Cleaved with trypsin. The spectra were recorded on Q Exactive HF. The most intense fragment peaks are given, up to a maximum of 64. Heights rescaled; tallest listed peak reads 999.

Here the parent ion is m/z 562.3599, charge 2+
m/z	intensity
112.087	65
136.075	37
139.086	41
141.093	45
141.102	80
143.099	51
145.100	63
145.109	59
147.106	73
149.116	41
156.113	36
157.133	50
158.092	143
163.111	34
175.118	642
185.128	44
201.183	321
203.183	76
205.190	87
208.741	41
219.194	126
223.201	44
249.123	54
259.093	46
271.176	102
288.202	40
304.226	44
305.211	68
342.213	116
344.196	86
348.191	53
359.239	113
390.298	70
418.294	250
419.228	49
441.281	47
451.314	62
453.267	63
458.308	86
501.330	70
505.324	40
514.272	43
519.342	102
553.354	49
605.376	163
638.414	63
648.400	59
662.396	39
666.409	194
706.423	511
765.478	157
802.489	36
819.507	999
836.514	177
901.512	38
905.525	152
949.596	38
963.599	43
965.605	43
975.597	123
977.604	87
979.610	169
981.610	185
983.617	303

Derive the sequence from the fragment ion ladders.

With m/z 562.3599 and charge 2+, the precursor has a neutral mass of 1122.705 Da.

For the y series, read from the C-terminus and start from water plus a proton (19.018):
y1 175.118: +156.100 = R
y2 288.202: +113.084 = L/I
y3 359.239: +71.037 = A
y4 458.308: +99.069 = V
y5 605.376: +147.068 = F
y6 706.423: +101.047 = T
Gap between the last y ion and the whole peptide (MH+): 417.29 = L/I with the terminal +304.21

Start at 1.007 (a proton) and follow the b series from the N-terminus:
b1 418.294: +417.287 = L/I with the terminal +304.21
b2 519.342: +101.048 = T
b3 666.409: +147.067 = F
b4 765.478: +99.069 = V
b5 836.514: +71.036 = A
b6 949.596: +113.082 = L/I
From the final b ion to the whole peptide (MH+ minus water): 156.11 = R

Answer: the peptide is (+304.21)-LTFVALR, with calculated mass 1122.707 Da. Note that the steps do not separate L from I.

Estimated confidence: almost certain, 99%
Identified fragments: y1 at 175.12; y2 at 288.20; y3 at 359.24; y4 at 458.31; y5 at 605.38; y6 at 706.42; b1 at 418.29; b2 at 519.34; b3 at 666.41; b4 at 765.48; b5 at 836.51; b6 at 949.60; y1-NH3 at 158.09; y2-NH3 at 271.18; y3-NH3 at 342.21; y4-NH3 at 441.28; b2-H2O at 501.33; b3-H2O at 648.40; a1 at 390.30; a3 at 638.41; prec-H2O++ at 553.35; internal AL-CO at 157.13; internal AL at 185.13; internal TF at 249.12; internal TFV at 348.19; internal TFVA at 419.23; immonium R-NH3 at 112.09; tag ion at 305.21